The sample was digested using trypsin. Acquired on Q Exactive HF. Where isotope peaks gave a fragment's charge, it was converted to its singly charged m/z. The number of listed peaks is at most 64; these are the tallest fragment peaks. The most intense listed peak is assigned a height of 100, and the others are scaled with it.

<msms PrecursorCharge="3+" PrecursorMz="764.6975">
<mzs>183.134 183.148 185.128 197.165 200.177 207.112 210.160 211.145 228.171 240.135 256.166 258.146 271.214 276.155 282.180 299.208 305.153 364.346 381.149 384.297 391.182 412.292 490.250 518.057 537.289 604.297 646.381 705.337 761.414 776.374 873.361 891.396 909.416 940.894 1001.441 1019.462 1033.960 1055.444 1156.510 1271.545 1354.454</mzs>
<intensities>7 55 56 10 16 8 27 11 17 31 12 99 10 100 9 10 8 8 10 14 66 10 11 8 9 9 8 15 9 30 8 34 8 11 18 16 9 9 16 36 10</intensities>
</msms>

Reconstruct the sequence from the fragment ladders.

At charge 3+, a precursor m/z of 764.6975 gives a neutral mass of 2291.071 Da.

y series from the C-terminal end, starting value H2O + H+ (19.018):
y2 276.155: +257.137 = a gap that fits E + K, or R + T (order open)
y3 391.182: +115.027 = D
y4 490.250: +99.068 = V
y5 604.297: +114.047 = N
y6 705.337: +101.040 = T
y7 776.374: +71.037 = A
y8 891.396: +115.022 = D
y9 1019.462: +128.066 = Q
y10 1156.510: +137.048 = H
y11 1271.545: +115.035 = D
MH+ - last y ion: 1020.53 = an open gap

b series (read from the N-terminus; start 1.007, a proton):
b2 228.171: +227.164 = a gap that fits K + V (order open)
b3 299.208: +71.037 = A
b4 412.292: +113.084 = L/I
b6 646.381: +234.089 = a gap that fits A + Y, or F + S (order open)
b7 761.414: +115.033 = D

b 761.414 plus y 1271.545 differs from the neutral mass plus two protons by 260.13 = a gap that fits L/I + M(+15.99), or P + Y (order open)

Reading, N- to C-terminus: <gap 227.164>AL<gap 234.089>D<gap 260.13>DHQDATNVD<gap 257.137> (unresolved stretches are given as masses). L is written for L/I.

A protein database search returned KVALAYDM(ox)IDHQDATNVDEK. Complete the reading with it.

227.164 = KV (calculated 227.163)
234.089 = AY (calculated 234.100)
260.13 = M(ox)I (calculated 260.119)
257.137 = EK (calculated 257.138)
Calculated mass 2291.074 Da; observed 2291.071 Da.

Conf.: 99%
Interpreted peaks:
y2	276.155
y3	391.182
y4	490.250
y5	604.297
y6	705.337
y7	776.374
y8	891.396
y9	1019.462
y10	1156.510
y11	1271.545
y16++	940.894
b2	228.171
b3	299.208
b4	412.292
b6	646.381
b7	761.414
y2-H2O	258.146
y9-H2O	1001.441
b2-H2O	210.160
b2-NH3	211.145
b3-NH3	282.180
a2	200.177
a3	271.214
a4	384.297
AL internal	185.128
ALA internal	256.166
DHQ internal	381.149